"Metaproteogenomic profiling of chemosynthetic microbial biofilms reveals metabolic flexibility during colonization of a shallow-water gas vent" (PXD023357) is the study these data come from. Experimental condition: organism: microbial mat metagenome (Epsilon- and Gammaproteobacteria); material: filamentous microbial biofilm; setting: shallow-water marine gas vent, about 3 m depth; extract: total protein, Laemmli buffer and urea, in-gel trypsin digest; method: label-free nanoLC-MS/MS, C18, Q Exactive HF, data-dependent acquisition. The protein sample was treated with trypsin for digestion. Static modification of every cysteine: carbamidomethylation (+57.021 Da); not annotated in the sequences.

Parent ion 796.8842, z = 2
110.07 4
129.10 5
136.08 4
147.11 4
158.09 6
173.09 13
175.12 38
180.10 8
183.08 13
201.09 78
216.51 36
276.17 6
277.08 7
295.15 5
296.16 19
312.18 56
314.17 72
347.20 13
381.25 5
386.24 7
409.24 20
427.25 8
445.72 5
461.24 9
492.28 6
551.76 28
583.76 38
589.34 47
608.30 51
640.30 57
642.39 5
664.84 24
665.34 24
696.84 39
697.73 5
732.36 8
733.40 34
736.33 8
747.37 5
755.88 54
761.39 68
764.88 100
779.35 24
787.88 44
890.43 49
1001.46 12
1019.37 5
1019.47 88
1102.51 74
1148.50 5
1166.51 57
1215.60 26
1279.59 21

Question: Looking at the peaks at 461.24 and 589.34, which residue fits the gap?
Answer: Subtraction gives 128.10, which matches the residue mass of lysine (K) (128.09).

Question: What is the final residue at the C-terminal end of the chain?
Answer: Arginine, written R.

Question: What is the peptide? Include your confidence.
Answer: EALLM[+15.9949]EEGDKNATR
Assignment confidence: 0.99
Other candidates: none found

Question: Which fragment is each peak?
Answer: precursor-64^2 (764.88); y9 (1019.47); b2 (201.09); y10-64 (1102.51); b3 (314.17); y7 (761.39); y11^2 (640.30); y10 (1166.51); y11-64^2 (608.30); y8 (890.43); y5 (589.34); precursor-18^2 (787.88); y12^2 (696.84); y10^2 (583.76); y1 (175.12); y10-64^2 (551.76); y11-64 (1215.60); y12-64^2 iso1 (665.34); y12-64^2 (664.84); y11 (1279.59); b4-18 (409.24); b3-18 (296.16); b2-18 (183.08); a2 (173.09); y3 (347.20); y9-18 (1001.46); y4 (461.24); b4 (427.25); y13^2 (732.36); internal-M[+15.9949]E (277.08); y2 (276.17); y1-17 (158.09); y8^2 (445.72); y10-18 (1148.50)

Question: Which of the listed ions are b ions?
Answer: b2, b3 and b4.

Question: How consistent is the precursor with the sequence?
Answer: With a calculated m/z of 796.8829, the error comes to +1.7 ppm.